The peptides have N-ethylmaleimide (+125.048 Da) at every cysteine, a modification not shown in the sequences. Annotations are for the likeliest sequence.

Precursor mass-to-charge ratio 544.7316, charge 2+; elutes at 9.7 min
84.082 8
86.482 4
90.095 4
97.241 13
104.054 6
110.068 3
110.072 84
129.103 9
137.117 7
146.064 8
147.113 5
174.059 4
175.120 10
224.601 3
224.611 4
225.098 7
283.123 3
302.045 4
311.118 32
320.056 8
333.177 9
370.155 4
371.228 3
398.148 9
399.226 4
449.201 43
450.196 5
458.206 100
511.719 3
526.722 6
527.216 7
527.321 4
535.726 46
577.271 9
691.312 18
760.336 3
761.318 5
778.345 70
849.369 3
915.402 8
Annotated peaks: 104.054 Imm-M, 110.072 Imm-H, 146.064 a1, 174.059 b1, 175.120 y1, 225.098 int(HS), 283.123 a2, 311.118 b2, 370.155 a3, 398.148 b3, 449.201 y8-H2O++, 458.206 y8++, 535.726 precursor-H2O++, 577.271 y5, 691.312 y6, 760.336 y7-H2O, 761.318 y7-NH3, 778.345 y7, 915.402 y8
Likeliest peptide: (+42.01)-MHSNNNSSR
ID confidence: 99%
Modifications: acetylation on the N-terminus; Calculated monoisotopic mass: 1087.4465 Da; Precursor mass error: +2.0 ppm; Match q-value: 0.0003; Observed mass: 1087.449 Da; Residues whose order the peaks leave open: N5-S8

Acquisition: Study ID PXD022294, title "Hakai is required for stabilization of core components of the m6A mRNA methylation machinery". The sample was prepared from Drosophila melanogaster. Sample details: strain: S2R+; material: cells; silac mix: Hakai knockdown (heavy) vs lacZ control knockdown (light), forward. The protease here was trypsin. Precursors were fragmented using HCD; instrument: Q Exactive Plus.